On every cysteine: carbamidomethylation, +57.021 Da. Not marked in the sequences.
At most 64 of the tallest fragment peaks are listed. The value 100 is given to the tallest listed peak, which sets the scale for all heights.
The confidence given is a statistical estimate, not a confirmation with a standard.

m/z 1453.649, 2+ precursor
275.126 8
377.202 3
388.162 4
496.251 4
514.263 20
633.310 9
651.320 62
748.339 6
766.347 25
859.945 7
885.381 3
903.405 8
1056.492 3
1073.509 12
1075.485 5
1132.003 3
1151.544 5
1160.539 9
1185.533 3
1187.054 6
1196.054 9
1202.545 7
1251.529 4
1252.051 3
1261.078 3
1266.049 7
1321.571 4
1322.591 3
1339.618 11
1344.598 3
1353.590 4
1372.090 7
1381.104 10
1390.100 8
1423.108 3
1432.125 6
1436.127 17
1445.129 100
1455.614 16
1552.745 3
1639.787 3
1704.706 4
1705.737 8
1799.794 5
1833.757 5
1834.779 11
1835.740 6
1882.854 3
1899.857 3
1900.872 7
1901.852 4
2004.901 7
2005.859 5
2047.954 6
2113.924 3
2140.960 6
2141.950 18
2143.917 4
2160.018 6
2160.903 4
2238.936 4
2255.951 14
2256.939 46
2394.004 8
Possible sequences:
#1 SNWEAGNTFTCSVLHEGLHN[Deamidated]HHTEK (prob. 90%)
Formula: C124H180N38O42S
Monoisotopic mass: 2905.2838 Da
Explained intensity: 55%
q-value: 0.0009
Stretches of unproven order: S1-W3, E4-F9, T10-L14, G17-L18, T23-K25
Ion assignments: 275.126 is int. HH; 377.202 is y(3); 388.162 is b(3); 496.251 is y(4)-H2O; 514.263 is y(4); 633.310 is y(5)-H2O; 651.320 is y(5); 748.339 is y(6)-H2O; 766.347 is y(6); 885.381 is y(7)-H2O; 903.405 is y(7); 1056.492 is y(9)-NH3; 1073.509 is y(9); 1185.533 is y(10)-NH3; 1187.054 is y(21)-NH3^2+; 1202.545 is y(10); 1322.591 is y(11)-NH3; 1339.618 is y(11); 1344.598 is y(23)-NH3^2+; 1372.090 is b(24)-NH3^2+; 1445.129 is parent-NH3^2+; 1833.757 is b(16); 1882.854 is y(16)-NH3; 1899.857 is y(16); 2140.960 is b(19); 2238.936 is b(20)-NH3; 2255.951 is b(20)

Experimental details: Species sampled: Mus musculus. enzyme=trypsin. Fragmentation by HCD; spectra measured on Q Exactive HF.